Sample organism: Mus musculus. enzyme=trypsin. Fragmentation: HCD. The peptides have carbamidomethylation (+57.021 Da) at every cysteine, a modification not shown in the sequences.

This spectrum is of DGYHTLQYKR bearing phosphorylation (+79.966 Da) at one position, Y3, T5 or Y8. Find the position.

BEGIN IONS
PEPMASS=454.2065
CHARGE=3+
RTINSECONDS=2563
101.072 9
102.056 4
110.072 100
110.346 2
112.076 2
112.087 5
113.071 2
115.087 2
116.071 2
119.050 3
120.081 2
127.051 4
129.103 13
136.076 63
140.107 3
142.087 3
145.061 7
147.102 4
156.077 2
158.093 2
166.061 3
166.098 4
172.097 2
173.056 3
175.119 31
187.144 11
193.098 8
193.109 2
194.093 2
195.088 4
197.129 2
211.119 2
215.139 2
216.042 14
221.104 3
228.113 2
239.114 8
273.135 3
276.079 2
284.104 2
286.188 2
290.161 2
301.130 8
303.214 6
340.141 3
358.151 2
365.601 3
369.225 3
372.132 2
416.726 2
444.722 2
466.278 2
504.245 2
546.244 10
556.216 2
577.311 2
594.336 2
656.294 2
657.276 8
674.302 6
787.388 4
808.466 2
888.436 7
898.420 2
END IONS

Y8 is the site: DGYHTLQY(+79.97)KR. When tested against y3 at 546.244, y4 at 674.302 and y5 at 787.388, the placement at Y8 holds and the placement at T5 does not. The evidence from y3 at 546.244, y4 at 674.302 and y6 at 888.436 fits Y8 and not Y3.

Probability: 99%
Fragment ions:
101.072 → Q immonium
110.072 → H immonium
112.087 → R-NH3 immonium
136.076 → Y immonium
145.061 → a2
158.093 → y1-NH3
173.056 → b2
175.119 → y1
187.144 → internal TL-CO
197.129 → internal TL-H2O
211.119 → internal HT-CO
215.139 → internal TL
216.042 → Y(ph) immonium
221.104 → internal HT-H2O
239.114 → internal HT
273.135 → internal YH-CO
286.188 → y2-NH3
301.130 → internal YH
303.214 → y2
358.151 → internal GYH
372.132 → internal Y(+79.97)K
444.722 → y6²⁺
504.245 → y7-H2O²⁺
546.244 → y3
556.216 → b5-H2O
656.294 → y4-H2O
657.276 → y4-NH3
674.302 → y4
787.388 → y5
888.436 → y6